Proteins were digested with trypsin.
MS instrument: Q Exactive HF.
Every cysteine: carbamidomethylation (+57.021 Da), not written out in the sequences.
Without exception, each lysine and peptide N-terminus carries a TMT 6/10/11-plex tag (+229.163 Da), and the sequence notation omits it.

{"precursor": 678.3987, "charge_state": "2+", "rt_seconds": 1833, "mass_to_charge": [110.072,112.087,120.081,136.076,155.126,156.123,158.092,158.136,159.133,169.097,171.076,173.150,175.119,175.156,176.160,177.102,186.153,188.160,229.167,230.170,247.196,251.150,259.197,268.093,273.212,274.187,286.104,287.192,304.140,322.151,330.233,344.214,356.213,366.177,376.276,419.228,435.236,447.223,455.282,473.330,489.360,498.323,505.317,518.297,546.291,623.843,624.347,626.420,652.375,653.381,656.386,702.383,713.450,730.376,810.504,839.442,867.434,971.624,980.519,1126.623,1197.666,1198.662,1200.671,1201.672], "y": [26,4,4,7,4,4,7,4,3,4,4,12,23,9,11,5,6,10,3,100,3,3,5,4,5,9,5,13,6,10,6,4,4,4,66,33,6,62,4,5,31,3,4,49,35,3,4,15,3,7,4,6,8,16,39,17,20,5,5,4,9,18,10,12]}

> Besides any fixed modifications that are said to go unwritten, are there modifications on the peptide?
No, there is none to report.

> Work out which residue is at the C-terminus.
Lysine (K).

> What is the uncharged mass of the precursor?
With 1.00728 as the proton mass, (m/z − 1.00728) × 2 = 1354.783 Da.

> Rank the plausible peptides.
GCVPSHIK [confident, 99%]

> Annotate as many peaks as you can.
ion	m/z
y1	376.276
y2	489.360
y3	626.420
y4	713.450
y5	810.504
b1	287.192
b2	447.223
b3	546.291
b5	730.376
b6	867.434
b7	980.519
a1	259.197
a2	419.228
a3	518.297
a5	702.383
a6	839.442
int(HI)	251.150
int(PSH-H2O)	304.140
int(PSH)	322.151
int(PSHI)	435.236
Imm-H	110.072
intact tag	230.170

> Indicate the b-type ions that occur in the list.
b1, b2, b3, b5, b6 and b7.

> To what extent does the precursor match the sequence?
The theoretical value, m/z 678.3971, yields a relative error of +2.3 ppm.

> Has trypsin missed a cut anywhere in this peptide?
Count: 0.